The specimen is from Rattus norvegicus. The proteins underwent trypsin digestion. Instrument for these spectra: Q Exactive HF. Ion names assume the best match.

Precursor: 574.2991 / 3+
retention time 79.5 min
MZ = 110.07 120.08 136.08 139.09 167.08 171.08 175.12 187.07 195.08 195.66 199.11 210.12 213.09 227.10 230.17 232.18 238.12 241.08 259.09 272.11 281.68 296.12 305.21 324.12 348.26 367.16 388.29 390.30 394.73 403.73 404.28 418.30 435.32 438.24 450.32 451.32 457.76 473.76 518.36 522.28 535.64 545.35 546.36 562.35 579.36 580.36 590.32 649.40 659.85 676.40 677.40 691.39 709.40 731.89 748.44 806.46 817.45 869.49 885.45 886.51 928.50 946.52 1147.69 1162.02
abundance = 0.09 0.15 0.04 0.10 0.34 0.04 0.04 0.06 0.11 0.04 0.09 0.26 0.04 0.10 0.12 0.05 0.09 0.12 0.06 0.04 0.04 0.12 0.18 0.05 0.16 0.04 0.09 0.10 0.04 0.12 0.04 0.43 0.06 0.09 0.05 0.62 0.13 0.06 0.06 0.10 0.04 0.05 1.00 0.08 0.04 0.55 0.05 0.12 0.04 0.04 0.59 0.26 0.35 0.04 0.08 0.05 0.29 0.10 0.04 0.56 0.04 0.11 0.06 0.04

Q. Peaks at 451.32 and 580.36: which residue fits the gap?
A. A residue mass of 129.04, that of glutamate (E), matches the observed gap of 129.04.

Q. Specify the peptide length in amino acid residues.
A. Residues: 9.

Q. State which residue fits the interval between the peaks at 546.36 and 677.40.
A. A difference of 131.04 is observed; it matches methionine (M), residue mass 131.04.

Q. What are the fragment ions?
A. 451.32 is y1; 580.36 is y2; 709.40 is y3; 806.46 is y4; 403.73 is y4++; 418.30 is b1; 546.36 is b2; 677.40 is b3; 748.44 is b4; 562.35 is y2-H2O; 281.68 is y2-H2O++; 691.39 is y3-H2O; 394.73 is y4-H2O++; 438.24 is y5-H3PO4++; 946.52 is y6-H3PO4; 473.76 is y6-H3PO4++; 817.45 is b5-H3PO4; 390.30 is a1; 518.36 is a2; 649.40 is a3; 199.11 is int PE-CO; 227.10 is int PE; 241.08 is int EE-H2O; 259.09 is int EE; 305.21 is intact tag

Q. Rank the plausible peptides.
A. [TMTpro]-LQMAS[Phospho]PEEK[TMTpro], almost certain

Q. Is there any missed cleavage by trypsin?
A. Missed cleavages: none.